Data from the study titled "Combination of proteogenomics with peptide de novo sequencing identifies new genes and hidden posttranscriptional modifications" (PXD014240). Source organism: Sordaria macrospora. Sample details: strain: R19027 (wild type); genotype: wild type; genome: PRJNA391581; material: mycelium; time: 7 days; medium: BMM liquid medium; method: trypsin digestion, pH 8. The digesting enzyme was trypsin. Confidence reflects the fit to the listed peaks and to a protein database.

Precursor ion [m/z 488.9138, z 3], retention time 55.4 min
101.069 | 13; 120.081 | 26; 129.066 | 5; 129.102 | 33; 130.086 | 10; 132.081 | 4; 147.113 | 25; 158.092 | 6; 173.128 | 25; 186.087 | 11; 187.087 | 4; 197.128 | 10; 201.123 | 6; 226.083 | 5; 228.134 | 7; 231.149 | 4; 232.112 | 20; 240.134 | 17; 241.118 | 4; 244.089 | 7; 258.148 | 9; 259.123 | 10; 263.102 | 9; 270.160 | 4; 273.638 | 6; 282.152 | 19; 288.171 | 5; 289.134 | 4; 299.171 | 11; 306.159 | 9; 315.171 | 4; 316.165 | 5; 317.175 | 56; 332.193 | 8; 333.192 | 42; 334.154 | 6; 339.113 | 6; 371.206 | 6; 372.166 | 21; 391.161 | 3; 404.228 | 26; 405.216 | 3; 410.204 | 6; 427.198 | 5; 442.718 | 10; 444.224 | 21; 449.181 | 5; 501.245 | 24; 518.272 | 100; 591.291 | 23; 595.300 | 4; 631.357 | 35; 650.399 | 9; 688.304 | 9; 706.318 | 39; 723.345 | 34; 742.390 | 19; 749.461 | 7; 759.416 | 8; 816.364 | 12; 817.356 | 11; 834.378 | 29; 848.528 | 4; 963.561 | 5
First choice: KEWFDQINAWK (prob. 0.99)
Chemical formula: C70H97N17O18
Calculated mass: 1463.7197 Da
Precursor mass error: -0.1 ppm
Protein match: Acetolactate synthase (SMACR_01814, A0A8S9A3I5)
Matched peaks: 147.113 y1 +K, 333.192 y2 +W, 404.228 y3 +A, 518.272 y4 +N, 631.357 y5 +I, 759.416 y6 +Q, 258.148 b2 +KE, 444.224 b3 +W, 591.291 b4 +F, 706.318 b5 +D, 834.378 b6 +Q, 129.102 y1-H2O, 130.086 y1-NH3, 316.165 y2-NH3, 501.245 y4-NH3, 742.390 y6-NH3, 240.134 b2-H2O, 241.118 b2-NH3, 427.198 b3-NH3, 688.304 b5-H2O, 816.364 b6-H2O, 817.356 b6-NH3, 158.092 NA-CO internal, 186.087 NA internal, 228.134 IN internal, 263.102 FD internal, 299.171 INA internal, 306.159 WF-CO internal, 334.154 WF internal, 372.166 NAW internal, 391.161 FDQ internal, 449.181 WFD internal, 120.081 imm. F